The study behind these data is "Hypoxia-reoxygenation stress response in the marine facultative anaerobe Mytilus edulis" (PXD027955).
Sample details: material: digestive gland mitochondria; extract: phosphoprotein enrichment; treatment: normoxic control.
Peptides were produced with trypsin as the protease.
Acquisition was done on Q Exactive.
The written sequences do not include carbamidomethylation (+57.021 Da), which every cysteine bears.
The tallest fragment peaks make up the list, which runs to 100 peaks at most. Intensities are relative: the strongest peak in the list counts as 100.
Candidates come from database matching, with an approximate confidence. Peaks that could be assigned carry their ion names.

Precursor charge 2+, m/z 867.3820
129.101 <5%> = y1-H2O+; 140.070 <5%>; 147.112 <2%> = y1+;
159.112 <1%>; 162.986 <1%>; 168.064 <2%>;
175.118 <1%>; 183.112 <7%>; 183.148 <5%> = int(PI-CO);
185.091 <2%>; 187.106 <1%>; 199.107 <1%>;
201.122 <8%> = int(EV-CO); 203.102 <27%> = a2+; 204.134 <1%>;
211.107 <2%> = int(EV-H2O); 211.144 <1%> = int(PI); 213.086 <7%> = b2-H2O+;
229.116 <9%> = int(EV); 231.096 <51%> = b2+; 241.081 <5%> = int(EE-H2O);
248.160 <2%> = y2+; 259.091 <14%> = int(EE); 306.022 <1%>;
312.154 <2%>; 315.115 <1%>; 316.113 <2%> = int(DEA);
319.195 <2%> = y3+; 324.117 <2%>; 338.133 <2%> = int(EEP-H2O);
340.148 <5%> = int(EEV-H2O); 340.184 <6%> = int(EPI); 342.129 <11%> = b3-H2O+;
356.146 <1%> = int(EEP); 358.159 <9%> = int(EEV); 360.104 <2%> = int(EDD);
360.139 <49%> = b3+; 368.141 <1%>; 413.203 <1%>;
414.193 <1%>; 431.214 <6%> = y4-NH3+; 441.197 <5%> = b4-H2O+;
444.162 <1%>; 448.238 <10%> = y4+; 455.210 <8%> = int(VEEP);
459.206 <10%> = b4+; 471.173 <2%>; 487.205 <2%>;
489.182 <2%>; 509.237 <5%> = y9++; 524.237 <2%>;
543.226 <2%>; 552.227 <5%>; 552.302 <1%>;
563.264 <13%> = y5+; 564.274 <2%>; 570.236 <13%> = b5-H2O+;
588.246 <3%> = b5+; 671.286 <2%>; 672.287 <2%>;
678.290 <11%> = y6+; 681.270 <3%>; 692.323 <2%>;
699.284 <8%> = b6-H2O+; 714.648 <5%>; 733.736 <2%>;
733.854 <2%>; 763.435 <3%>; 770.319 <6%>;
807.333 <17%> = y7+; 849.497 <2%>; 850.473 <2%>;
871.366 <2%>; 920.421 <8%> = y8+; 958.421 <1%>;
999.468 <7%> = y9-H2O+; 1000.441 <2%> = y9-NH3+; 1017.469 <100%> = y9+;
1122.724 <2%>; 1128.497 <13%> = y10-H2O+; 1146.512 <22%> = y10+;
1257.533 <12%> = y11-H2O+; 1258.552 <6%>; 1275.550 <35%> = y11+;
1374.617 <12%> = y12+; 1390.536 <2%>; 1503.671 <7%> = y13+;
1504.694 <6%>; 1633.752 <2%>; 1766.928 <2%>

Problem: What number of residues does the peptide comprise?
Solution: It contains 15 residues.

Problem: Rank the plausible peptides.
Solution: TEEVEEPIEDDEATK [almost certain]

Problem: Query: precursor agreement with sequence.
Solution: Error in ppm: -1.9 (calculated m/z 867.3836).